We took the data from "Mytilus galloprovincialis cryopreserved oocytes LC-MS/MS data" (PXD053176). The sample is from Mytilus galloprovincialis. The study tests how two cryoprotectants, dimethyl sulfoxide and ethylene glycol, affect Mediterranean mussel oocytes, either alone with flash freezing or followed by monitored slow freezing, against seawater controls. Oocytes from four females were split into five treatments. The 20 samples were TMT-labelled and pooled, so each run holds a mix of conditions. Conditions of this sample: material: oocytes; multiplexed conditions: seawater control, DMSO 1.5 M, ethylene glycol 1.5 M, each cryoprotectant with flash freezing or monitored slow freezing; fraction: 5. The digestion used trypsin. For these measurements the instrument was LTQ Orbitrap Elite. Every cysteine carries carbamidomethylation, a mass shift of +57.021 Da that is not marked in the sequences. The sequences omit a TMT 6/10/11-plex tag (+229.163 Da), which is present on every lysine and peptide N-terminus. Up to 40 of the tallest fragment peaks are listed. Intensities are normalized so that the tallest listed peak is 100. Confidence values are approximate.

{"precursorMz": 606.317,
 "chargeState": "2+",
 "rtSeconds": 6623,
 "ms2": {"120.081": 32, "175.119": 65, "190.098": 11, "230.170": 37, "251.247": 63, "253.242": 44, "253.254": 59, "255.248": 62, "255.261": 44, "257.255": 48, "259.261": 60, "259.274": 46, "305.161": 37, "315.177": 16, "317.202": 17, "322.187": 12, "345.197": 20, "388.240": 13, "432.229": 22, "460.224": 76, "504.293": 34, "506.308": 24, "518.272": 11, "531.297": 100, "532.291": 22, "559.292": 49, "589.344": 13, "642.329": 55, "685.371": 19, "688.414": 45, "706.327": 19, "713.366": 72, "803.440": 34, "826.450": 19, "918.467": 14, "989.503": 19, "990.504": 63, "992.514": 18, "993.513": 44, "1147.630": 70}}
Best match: DDVM[Oxidation]AIFR
Conf.: very strong
Lower-ranked matches: none found
Mods: oxidation on M4; Explained intensity: 49%; Bonds covered: 6 of 7; Observed mass: 1210.619 Da
Peak identities: {"120.081": "immonium F", "175.119": "y(1)", "230.170": "cleaved tag", "305.161": "y(2)-17", "317.202": "a(1)", "322.187": "y(2)", "345.197": "b(1)", "432.229": "a(2)", "460.224": "b(2)", "506.308": "y(4)", "531.297": "a(3)", "559.292": "b(3)", "589.344": "y(5)-64", "642.329": "b(4)-64", "688.414": "y(6)-64", "706.327": "b(4)", "713.366": "b(5)-64", "803.440": "y(7)-64", "826.450": "b(6)-64"}